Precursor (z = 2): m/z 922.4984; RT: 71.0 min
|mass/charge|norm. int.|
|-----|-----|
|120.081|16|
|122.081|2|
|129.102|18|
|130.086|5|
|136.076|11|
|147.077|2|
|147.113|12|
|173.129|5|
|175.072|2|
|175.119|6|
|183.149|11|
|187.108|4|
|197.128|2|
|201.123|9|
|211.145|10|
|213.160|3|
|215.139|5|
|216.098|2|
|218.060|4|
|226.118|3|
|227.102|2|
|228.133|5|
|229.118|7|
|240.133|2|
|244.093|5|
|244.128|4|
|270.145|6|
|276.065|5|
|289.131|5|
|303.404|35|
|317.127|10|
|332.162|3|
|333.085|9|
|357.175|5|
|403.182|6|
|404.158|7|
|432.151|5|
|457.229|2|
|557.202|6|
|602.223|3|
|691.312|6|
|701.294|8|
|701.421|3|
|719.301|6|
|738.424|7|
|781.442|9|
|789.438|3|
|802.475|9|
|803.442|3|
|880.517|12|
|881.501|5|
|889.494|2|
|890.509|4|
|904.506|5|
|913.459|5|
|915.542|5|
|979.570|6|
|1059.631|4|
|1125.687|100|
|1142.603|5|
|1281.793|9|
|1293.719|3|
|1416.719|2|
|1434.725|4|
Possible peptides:
- SSIDC(cam)GVPLITNLEVVK | 0.99
Modified residues: carbamidomethylation on C5 | Formula: C80H138N20O27S | Intensity explained: 45% | Residues whose order the peaks leave open: I3-D4, C5-V7, P8-L9, N12-V16
Peak annotations: 129.10 (y1-H2O), 130.09 (y1-NH3), 147.08 (a2), 147.11 (y1), 175.07 (b2), 270.15 (b3-H2O), 317.13 (internal C(cam)GV), 333.09 (internal DC(cam)G), 357.18 (internal NLE), 403.18 (b4), 432.15 (internal DC(cam)GV), 602.22 (b6-H2O), 691.31 (a7), 701.29 (b7-H2O), 701.42 (y6), 719.30 (b7), 802.48 (y7), 915.54 (y8), 1125.69 (y10)

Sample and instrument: Protein digestion was performed with trypsin. Precursor fragmentation: HCD.